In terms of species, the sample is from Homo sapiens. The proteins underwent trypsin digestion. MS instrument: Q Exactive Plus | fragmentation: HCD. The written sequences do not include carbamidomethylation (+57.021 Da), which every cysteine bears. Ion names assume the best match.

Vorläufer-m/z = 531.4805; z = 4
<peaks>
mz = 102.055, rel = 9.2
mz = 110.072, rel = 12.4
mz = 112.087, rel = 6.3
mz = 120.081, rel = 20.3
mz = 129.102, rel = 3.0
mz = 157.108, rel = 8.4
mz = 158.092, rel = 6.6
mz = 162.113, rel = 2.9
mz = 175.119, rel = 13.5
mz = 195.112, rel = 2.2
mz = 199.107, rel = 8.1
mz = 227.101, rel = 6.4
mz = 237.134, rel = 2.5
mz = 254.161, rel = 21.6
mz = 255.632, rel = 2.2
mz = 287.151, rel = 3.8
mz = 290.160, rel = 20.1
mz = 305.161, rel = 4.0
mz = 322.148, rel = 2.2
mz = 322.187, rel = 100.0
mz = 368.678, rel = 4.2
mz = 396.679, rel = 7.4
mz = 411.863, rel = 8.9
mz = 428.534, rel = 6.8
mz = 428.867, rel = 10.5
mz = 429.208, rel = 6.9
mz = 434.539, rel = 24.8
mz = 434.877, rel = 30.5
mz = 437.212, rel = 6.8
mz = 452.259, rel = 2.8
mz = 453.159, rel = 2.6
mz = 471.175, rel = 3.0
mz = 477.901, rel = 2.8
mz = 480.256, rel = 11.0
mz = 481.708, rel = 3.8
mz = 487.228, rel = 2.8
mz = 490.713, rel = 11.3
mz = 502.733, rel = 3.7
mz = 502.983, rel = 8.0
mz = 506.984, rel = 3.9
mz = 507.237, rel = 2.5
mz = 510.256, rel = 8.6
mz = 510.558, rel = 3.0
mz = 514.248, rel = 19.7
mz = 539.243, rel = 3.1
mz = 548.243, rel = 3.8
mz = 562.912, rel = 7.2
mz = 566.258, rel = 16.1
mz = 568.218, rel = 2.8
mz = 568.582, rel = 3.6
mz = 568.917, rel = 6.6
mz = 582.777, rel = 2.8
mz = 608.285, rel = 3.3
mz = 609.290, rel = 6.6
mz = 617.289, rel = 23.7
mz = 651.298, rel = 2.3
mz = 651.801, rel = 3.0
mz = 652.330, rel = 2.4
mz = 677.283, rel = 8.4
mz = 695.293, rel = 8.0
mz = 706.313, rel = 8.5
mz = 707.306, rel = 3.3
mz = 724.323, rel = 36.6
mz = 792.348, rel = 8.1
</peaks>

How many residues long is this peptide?
It has 16 residues.

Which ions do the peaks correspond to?
y2 (322.187), b6 (724.323), b10-H3PO4++ (617.289), b2 (254.161), immonium F (120.081), b8++ (514.248), y4 (566.258), y1 (175.119), immonium H (110.072), b4 (480.256), immonium E (102.055), b6-H2O (706.313), y1-H2O (157.108), y5-H2O (677.283), int. PE-CO (199.107), y6 (792.348), y5 (695.293), y6++ (396.679), y3 (437.212), b5 (609.290), y1-NH3 (158.092), int. PE (227.101), immonium R-NH3 (112.087), y2-NH3 (305.161), parent-H3PO4++++ (506.984), y4-H2O (548.243), b6-NH3 (707.306), y7-H2O++ (471.175), y10-H3PO4++ isotope (651.801), a4 (452.259), b9++ (582.777), b2-NH3 (237.134), parent-H3PO4++++ isotope (507.237), y10-H3PO4++ (651.298), int. PP (195.112)

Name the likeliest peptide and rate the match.
RPPEEDFRHS(+79.97)PEEDFR, 99%

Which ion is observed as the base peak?
Ion: y2. m/z: 322.187. Corresponds to the last 2 residues (FR), charge 1+.

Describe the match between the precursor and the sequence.
Expected m/z 531.4799; deviation +1.1 ppm.

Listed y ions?
y1, y2, y3, y4, y5 and y6.